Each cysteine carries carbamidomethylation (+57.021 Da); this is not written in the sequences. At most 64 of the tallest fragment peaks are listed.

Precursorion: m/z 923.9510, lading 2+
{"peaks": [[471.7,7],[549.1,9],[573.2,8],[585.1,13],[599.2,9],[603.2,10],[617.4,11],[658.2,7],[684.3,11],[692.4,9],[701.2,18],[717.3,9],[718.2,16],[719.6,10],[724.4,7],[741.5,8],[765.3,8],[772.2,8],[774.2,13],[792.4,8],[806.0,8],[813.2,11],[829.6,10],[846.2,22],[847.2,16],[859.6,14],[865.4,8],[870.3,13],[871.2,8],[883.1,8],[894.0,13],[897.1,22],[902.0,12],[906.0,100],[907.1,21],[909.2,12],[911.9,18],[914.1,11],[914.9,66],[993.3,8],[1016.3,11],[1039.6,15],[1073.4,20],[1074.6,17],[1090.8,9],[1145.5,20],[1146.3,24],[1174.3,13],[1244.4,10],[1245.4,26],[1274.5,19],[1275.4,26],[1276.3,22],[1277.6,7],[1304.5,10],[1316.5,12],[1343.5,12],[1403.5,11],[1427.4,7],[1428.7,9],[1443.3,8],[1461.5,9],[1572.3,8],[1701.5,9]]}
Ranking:
1. EGTEDAVEAVKDVVEEK	0.99
Calculated monoisotopic mass: 1845.8844 Da | Precursor error: +1.7 ppm | Bond coverage: 7 of 16 | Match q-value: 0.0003 | Protein: S1 motif domain-containing protein (KP509_32G048200, A0A8T2QT36) | Protein positions: 392-408 | Species: Ceratopteris richardii | Measured neutral mass: 1845.887 Da
Fragment annotation: 573.2 is y10²⁺ | 585.1 is b6-H2O | 603.2 is y5 or b6 | 658.2 is y12²⁺ | 684.3 is b7-H2O | 701.2 is y6-NH3 | 718.2 is y6 | 813.2 is b8-H2O | 846.2 is y7 | 859.6 is y16²⁺ | 914.9 is prec-H2O²⁺ | 1016.3 is y9 | 1145.5 is y10 | 1244.4 is b12 or y11 | 1343.5 is b13

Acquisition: In terms of species, the sample is from Ceratopteris richardii. Sample details: run type: fraction series; material: frond extract; extract: native extract, size exclusion chromatography. The digestion used trypsin. Acquisition was done on Orbitrap Fusion. Fragment masses are of low resolution, good to about 0.5 m/z.